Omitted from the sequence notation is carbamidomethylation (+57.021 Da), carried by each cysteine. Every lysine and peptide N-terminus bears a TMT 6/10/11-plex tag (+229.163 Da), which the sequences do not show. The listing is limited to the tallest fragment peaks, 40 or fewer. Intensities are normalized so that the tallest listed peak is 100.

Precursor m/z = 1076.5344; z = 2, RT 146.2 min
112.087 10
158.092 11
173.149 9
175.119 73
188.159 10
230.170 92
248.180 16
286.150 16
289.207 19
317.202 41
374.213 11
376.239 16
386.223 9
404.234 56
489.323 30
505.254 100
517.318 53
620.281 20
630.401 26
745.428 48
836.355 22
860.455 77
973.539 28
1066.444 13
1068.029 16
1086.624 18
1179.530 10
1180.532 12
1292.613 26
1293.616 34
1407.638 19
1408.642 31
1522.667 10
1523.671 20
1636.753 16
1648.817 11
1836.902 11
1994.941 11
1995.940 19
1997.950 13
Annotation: 112.087 imm(R-NH3); 158.092 y1-NH3; 175.119 y1; 230.170 cleaved tag; 286.150 y2-NH3; 289.207 a1; 317.202 b1; 374.213 y3; 376.239 a2; 386.223 b2-H2O; 404.234 b2; 489.323 a3; 505.254 y4; 517.318 b3; 620.281 y5; 630.401 b4; 745.428 b5; 836.355 y7; 860.455 b6; 973.539 b7; 1066.444 y9; 1068.029 precursor-NH3++; 1086.624 b8; 1179.530 y10; 1180.532 y10 13C; 1292.613 y11; 1293.616 y11 13C; 1407.638 y12; 1408.642 y12 13C; 1522.667 y13
Proposed sequence: SSLLDDLLTESEDMAQR
Confidence in the match: almost certain, 99%
Modified residues: only the fixed ones; Theoretical neutral mass: 2151.0568 Da; Mass error: -1.2 ppm; Bonds covered: 13 of 16; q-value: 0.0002; From protein: Dynamin-1-like protein (Dnm1l, Q8K1M6); Residues: 693-709; Organism: Mus musculus; Measured neutral mass: 2151.054 Da; Order not shown by the fragments: T9-E10, S11-E12, A15-Q16

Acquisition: The sample comes from Mus musculus. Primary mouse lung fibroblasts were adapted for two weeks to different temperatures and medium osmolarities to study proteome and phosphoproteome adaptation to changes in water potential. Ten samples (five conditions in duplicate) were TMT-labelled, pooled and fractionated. Recorded for this sample: material: primary lung fibroblasts; tmt channels: control, hypoosmotic, hyperosmotic, low temperature, high temperature (duplicates) mixed in one run. Peptides were produced with trypsin as the protease. The fragmentation method was HCD, and the measurements were made on Q Exactive.